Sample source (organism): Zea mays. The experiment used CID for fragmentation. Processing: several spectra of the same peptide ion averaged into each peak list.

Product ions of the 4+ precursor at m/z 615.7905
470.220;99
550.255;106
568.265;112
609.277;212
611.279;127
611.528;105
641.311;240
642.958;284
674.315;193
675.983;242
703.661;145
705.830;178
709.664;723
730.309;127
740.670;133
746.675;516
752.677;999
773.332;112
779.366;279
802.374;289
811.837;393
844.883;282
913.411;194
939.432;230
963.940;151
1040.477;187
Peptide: GFETVTHMFEGAITHQDFAGHK
Posterior probability: 99%
Modified residues: none; Molecular formula: C110H158N30O33S; Calculated monoisotopic mass: 2459.1328 Da; Backbone bonds with an ion: 13 of 21
Fragment ions: 674.315 y6, 802.374 y7, 939.432 y8, 470.220 y8 2+, 1040.477 y9, 641.311 y12 2+, 705.830 y13 2+, 779.366 y14 2+, 844.883 y15 2+, 913.411 y16 2+, 609.277 y16 3+, 963.940 y17 2+, 642.958 y17 3+, 675.983 y18 3+, 709.664 y19 3+, 752.677 y20 3+, 611.279 precursor-H2O 4+, 611.528 precursor-NH3 4+